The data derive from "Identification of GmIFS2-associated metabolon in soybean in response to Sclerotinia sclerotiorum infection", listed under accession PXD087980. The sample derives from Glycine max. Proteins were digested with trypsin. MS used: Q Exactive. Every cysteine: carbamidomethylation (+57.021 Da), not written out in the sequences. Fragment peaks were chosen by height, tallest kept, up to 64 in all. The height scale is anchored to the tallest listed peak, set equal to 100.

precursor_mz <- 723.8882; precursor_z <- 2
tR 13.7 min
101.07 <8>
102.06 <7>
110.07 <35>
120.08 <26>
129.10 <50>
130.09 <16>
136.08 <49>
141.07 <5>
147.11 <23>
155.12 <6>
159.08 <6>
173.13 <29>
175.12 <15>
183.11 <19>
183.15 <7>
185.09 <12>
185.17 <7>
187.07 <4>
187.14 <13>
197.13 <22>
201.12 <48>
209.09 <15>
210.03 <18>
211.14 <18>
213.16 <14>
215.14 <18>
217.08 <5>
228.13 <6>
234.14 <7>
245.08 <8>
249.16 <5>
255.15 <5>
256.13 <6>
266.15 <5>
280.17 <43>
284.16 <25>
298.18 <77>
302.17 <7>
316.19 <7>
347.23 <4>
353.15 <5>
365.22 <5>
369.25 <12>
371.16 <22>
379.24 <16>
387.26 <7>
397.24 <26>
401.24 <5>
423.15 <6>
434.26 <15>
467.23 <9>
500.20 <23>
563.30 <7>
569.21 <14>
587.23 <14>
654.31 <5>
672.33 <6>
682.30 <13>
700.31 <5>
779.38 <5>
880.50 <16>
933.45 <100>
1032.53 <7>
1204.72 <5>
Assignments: 147.11 is y(1), 234.14 is y(2), 347.23 is y(3), 434.26 is y(4), 563.30 is y(5), 779.38 is y(7), 933.45 is y(9), 467.23 is y(9) 2+, 1032.53 is y(10), 215.14 is b(2), 316.19 is b(3), 129.10 is y(1)-H2O, 130.09 is y(1)-NH3, 197.13 is b(2)-H2O, 298.18 is b(3)-H2O, 397.24 is b(4)-H2O, 187.14 is a(2), 256.13 is int(PGT), 284.16 is int(TTV-H2O), 302.17 is int(TTV), 371.16 is int(PGTD), 500.20 is int(PGTDE), 587.23 is int(PGTDES), 102.06 is imm. E
Matches:
- LTTVVPGTDESISK - firm, 99%
Calculated mass: 1445.7613 Da
Precursor error: +0.4 ppm
Share of listed intensity explained: 49%
Cleavages seen: 10 of 13
Stretches of unproven order: L1-T2, P6-G7, T8-D9